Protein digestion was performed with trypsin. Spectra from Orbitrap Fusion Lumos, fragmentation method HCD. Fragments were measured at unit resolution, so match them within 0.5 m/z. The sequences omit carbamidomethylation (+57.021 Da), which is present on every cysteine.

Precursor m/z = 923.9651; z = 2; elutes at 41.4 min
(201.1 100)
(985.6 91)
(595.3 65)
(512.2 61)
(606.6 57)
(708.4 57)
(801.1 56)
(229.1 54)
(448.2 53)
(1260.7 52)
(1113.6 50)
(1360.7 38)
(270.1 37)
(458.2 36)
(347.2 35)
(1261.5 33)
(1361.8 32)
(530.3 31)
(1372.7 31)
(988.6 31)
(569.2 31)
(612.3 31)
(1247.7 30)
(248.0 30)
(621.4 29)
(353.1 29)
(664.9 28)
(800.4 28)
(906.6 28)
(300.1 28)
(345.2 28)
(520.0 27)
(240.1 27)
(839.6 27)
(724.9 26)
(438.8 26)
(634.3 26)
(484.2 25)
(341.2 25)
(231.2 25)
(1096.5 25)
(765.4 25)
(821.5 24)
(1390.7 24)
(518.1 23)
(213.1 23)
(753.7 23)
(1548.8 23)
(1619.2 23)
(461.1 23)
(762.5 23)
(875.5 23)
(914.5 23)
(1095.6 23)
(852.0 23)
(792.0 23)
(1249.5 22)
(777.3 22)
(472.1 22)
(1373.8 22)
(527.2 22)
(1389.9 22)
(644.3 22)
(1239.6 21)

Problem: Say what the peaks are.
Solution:
- a_2, 201.1
- y_8, 985.6
- y_5, 595.3
- y_6, 708.4
- b_2, 229.1
- y_4, 448.2
- y_10, 1260.7
- y_9, 1113.6
- b_5, 458.2
- y_3, 347.2
- y_10 isotope, 1261.5
- y_11-NH3, 1372.7
- b_6-H2O, 569.2
- y_2, 248.0
- b_3, 300.1
- y_2-NH3, 231.2
- y_9-NH3, 1096.5
- y_13-H2O++, 765.4
- y_9-H2O, 1095.6
- y_11-NH3 isotope, 1373.8

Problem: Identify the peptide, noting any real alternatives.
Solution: DIAGTEFQNYLFTVTK, probability 0.99

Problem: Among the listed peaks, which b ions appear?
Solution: b2, b3 and b5.

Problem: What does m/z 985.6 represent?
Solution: Assignment for m/z 985.6: y_8, i.e. the last 8 residues (NYLFTVTK), charge 1+.

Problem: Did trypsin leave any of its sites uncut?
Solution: None.

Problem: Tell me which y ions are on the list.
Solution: y2, y3, y4, y5, y6, y8, y9 and y10.